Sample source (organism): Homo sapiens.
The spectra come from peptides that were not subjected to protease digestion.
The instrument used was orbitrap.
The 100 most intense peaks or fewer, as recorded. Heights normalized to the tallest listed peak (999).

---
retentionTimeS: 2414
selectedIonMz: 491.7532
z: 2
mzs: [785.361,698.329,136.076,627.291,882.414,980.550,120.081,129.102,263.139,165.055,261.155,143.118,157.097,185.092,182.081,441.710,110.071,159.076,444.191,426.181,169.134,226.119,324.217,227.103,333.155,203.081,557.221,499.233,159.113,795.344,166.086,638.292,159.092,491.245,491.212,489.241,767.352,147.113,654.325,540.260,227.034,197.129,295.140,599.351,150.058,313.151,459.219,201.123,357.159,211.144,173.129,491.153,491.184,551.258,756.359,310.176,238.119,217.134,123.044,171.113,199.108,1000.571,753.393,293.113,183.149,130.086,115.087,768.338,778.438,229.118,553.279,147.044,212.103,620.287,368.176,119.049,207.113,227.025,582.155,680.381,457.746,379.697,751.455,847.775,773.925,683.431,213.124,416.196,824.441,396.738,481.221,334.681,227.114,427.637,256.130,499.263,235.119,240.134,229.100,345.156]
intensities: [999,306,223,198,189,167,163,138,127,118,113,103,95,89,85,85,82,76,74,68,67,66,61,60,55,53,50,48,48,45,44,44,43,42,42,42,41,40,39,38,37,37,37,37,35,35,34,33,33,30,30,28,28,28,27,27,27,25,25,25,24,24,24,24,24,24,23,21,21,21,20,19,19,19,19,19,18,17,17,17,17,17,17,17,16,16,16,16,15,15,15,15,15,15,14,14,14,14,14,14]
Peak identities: 129.102 (y1-H2O), 130.086 (y1-NH3), 136.076 (imm(Y)), 147.113 (y1), 159.076 (b2), 159.092 (imm(W)), 212.103 (b3-H2O), 310.176 (y2), 553.279 (y4), 654.325 (y5), 753.393 (y6)
Assignment: SAAVTGWYK [probable, 90%]
Modifications: none
Molecular formula: C46H67N11O13
Precursor mass error: -0.1 ppm
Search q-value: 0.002
Protein: Regulating synaptic membrane exocytosis protein 3 (RIMS3, Q9UJD0)
Species: Homo sapiens
Observed mass: 981.492 Da
Residues whose order the peaks leave open: S1-A2, G6-W7